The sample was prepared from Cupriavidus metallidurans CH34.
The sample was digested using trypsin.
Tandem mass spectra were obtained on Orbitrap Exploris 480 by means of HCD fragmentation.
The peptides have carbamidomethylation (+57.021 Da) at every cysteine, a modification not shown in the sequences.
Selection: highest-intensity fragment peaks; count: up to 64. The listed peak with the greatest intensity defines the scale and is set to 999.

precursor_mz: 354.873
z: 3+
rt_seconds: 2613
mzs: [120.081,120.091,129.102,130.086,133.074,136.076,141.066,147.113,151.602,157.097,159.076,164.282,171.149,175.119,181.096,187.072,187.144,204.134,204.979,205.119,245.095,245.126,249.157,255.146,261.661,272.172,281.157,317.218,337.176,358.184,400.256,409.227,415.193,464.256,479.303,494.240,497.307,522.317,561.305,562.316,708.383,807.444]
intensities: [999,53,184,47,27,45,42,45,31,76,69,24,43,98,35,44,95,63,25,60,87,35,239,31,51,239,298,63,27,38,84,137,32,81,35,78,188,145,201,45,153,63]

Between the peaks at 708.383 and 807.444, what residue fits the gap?
The distance between the peaks is 99.061, which fits the residue mass of valine (V), 99.068.

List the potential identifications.
VGVVGELHPR, 99%

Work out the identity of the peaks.
129.102: a2+; 157.097: b2+; 175.119: y1+; 205.119: y3++; 255.146: y2-NH3+; 261.661: y4++; 272.172: y2+; 409.227: y3+; 522.317: y4+; 708.383: y6+; 807.444: y7+

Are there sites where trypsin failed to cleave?
Zero.

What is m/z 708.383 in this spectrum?
The peak at m/z 708.383 comes from y6+, that is, the last 6 residues (GELHPR), charge 1+.